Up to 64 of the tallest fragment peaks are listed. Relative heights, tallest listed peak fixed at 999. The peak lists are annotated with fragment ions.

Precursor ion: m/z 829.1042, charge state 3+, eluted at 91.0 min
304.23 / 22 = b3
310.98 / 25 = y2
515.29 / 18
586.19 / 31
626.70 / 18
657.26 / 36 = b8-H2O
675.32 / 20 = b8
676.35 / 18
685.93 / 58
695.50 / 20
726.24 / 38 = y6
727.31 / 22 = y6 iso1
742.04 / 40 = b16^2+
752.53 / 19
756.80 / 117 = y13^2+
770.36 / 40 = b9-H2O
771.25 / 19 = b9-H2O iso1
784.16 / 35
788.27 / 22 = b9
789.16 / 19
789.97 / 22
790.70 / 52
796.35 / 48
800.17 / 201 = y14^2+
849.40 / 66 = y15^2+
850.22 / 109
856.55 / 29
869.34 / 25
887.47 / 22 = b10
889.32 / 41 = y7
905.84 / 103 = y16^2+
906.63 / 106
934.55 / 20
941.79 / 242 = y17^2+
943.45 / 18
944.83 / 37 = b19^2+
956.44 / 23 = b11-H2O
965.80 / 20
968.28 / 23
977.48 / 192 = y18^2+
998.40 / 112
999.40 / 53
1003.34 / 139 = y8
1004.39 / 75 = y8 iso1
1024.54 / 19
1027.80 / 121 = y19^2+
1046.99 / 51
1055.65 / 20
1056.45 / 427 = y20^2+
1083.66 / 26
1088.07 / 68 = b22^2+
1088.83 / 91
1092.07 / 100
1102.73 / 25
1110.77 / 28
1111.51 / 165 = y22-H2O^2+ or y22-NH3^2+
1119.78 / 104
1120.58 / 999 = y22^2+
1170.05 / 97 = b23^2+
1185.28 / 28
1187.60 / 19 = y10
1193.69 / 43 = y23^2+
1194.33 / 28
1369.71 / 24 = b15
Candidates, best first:
* VFGAGTAALVSPVKAINYKGTEYE - 0.99
Precursor mass error: +0.3 ppm
Protein: Branched-chain-amino-acid aminotransferase, mitochondrial (eca39, O14370)
Residues: 365-388
Precursor neutral mass: 2484.291 Da

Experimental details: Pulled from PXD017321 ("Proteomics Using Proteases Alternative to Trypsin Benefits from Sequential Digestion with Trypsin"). The biological material was derived from Schizosaccharomyces pombe OY26. Sample conditions: strain: oy26; material: whole cell lysate; extract: in-gel digest with GluC. The protease here was Glu-C. The peptide ions were fragmented by CID; the mass spectrometer was LTQ Orbitrap Elite. The fragment scans are low resolution (about ±0.5 m/z).